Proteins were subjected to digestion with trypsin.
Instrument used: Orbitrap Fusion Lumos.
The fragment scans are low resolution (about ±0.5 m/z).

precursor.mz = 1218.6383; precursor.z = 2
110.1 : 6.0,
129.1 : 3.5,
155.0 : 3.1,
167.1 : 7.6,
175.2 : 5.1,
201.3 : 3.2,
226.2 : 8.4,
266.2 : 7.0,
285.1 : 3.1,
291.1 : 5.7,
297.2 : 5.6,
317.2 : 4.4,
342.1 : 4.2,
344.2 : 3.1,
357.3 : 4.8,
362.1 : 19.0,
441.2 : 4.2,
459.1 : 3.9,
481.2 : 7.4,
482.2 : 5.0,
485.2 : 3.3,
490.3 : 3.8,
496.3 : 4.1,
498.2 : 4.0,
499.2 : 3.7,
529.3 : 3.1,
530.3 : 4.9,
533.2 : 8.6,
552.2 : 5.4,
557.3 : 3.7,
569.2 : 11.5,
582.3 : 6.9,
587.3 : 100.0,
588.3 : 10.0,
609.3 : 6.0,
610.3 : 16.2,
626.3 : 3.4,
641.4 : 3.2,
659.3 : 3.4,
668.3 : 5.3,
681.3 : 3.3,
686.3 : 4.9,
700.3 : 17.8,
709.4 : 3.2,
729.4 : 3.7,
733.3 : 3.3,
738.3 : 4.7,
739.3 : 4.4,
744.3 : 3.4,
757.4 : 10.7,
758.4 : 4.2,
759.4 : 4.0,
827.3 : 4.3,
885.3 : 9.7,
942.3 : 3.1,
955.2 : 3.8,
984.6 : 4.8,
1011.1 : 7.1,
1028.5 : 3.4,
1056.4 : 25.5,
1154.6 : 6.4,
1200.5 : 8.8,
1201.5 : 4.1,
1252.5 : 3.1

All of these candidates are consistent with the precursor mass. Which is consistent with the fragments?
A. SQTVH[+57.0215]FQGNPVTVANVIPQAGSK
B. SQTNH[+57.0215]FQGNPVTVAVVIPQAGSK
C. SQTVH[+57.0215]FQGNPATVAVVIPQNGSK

A
Totals of matched b and y ions: 15 for A, 6 for B and 9 for C.

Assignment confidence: highly likely, 90%
Peak identities: 129.1 is y(1)-H2O, 291.1 is y(3), 317.2 is b(3), 344.2 is y(4)-H2O, 362.1 is y(4), 490.3 is y(5), 533.2 is y(11)-H2O^2, 569.2 is y(6)-H2O, 582.3 is a(5), 587.3 is y(6), 588.3 is y(6) isotope, 610.3 is b(5), 700.3 is y(7), 757.4 is b(6), 758.4 is b(6) isotope, 885.3 is b(7), 942.3 is b(8), 984.6 is y(10), 1011.1 is y(19)^2, 1028.5 is a(9), 1056.4 is b(9), 1252.5 is b(11)